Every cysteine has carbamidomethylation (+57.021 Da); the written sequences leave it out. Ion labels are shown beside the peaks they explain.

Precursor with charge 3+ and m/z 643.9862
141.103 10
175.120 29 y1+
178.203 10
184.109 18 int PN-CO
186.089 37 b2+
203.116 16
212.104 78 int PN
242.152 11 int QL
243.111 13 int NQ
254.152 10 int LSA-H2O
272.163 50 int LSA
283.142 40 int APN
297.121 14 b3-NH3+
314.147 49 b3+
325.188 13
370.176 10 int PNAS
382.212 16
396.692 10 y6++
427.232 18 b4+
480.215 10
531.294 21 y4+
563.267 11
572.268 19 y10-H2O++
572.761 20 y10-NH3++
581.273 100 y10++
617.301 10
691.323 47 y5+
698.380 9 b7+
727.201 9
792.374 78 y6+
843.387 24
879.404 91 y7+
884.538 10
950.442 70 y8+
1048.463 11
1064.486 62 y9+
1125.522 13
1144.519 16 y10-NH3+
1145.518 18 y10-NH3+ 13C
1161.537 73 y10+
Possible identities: {"ANQLSALAPNASTCNLER": "99%"}
Elemental formula: C78H132N26O29S; Precursor mass error: -0.3 ppm; Matched intensity: 86%; Backbone bonds with an ion: 12 of 17; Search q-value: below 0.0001; Protein match: Coatomer subunit beta' (LOC113504086, A0A7E5WNS7); Residues: 836-853; Observed mass: 1928.937 Da

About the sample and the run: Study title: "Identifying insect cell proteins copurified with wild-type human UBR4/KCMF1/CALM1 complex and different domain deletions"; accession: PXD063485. Sample origin: Trichoplusia ni. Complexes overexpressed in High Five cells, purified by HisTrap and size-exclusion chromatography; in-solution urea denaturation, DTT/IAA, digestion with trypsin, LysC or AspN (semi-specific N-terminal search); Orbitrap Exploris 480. The sample: strain: High Five cells; material: purified recombinant human UBR4/KCMF1/CALM1 complex with copurified insect proteins; extract: HisTrap affinity and size-exclusion purification. The peptides come from proteins digested with trypsin. The spectra come from Orbitrap Exploris 480, and fragmentation was by HCD.